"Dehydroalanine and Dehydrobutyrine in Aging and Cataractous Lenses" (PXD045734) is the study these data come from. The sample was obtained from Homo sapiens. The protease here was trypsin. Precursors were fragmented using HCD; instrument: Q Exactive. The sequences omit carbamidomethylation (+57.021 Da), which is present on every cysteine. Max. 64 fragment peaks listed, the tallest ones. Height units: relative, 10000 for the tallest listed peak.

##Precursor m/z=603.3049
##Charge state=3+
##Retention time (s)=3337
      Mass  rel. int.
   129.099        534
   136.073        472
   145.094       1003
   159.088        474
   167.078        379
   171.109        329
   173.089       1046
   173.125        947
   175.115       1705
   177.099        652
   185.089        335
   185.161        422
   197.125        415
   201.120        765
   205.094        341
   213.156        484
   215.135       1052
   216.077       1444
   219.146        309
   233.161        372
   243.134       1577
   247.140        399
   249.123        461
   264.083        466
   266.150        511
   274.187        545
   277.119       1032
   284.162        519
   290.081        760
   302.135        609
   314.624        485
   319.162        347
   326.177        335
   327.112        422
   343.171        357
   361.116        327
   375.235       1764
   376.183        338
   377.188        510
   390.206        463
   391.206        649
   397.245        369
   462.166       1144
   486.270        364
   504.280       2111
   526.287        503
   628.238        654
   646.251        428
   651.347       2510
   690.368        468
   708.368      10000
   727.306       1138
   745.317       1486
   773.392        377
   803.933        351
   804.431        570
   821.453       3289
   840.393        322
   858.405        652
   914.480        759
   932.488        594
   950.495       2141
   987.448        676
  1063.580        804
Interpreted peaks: 274.19 [y2+] | 375.24 [y3+] | 504.28 [y4+] | 651.35 [y5+] | 326.18 [y5++] | 708.37 [y6+] | 821.45 [y7+] | 950.50 [y8+] | 1063.58 [y9+] | 302.14 [b3+] | 462.17 [b4+] | 646.25 [b6+] | 745.32 [b7+] | 858.41 [b8+] | 987.45 [b9+] | 486.27 [y4-H2O+] | 804.43 [y7-NH3+] | 932.49 [y8-H2O+] | 628.24 [b6-H2O+] | 727.31 [b7-H2O+] | 840.39 [b8-H2O+] | 243.13 [int LE] | 249.12 [int FE-CO] | 266.15 [int PSV-H2O] | 277.12 [int FE] | 284.16 [int PSV] | 290.08 [int EC] | 361.12 [int AEC] | 397.25 [int PSVL] | 526.29 [int PSVLE]
Candidates:
- TAECPSVLELGFETVR: firm, 99%
Modifications: only the fixed ones; Molecular formula: C78H126N20O27S; Mass error: +5.9 ppm; Explained intensity: 66%; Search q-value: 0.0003; Protein's organism: Homo sapiens; Measured neutral mass: 1806.893 Da; Stretches of unproven order: T1-E3, P5-S6, V15-R16